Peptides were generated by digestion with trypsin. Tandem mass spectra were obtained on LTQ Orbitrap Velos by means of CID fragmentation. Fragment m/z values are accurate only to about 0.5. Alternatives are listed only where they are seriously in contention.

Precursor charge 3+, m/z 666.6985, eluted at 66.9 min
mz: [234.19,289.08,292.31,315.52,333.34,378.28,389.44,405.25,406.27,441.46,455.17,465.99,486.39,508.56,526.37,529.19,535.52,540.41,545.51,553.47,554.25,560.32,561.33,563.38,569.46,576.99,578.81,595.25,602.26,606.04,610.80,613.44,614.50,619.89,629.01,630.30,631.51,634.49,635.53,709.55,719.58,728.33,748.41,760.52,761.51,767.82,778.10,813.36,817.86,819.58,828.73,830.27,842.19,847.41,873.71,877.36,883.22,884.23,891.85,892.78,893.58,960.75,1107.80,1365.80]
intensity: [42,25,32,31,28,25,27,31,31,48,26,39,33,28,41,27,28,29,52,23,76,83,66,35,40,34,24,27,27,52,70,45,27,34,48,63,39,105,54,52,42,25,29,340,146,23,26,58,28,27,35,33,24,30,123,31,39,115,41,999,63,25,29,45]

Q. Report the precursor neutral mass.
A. By the relation M = (m/z − 1.00728) × 3, M is 1997.074 Da.

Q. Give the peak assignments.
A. 234.19 = y2, 333.34 = y3, 560.32 = y5, 760.52 = y7, 873.71 = y8, 960.75 = y9, 1107.80 = y10, 892.78 = y15++, 378.28 = b3, 563.38 = b9++, 619.89 = b10++, 883.22 = b15++, 634.49 = b5 or y11++, 761.51 = y7 13C

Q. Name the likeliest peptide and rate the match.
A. TIYKQPC[Carbamidomethyl]FSLISNLVSK - 99%

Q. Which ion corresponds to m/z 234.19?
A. m/z 234.19 is assigned as y2, that is, the last 2 residues (SK), charge 1+.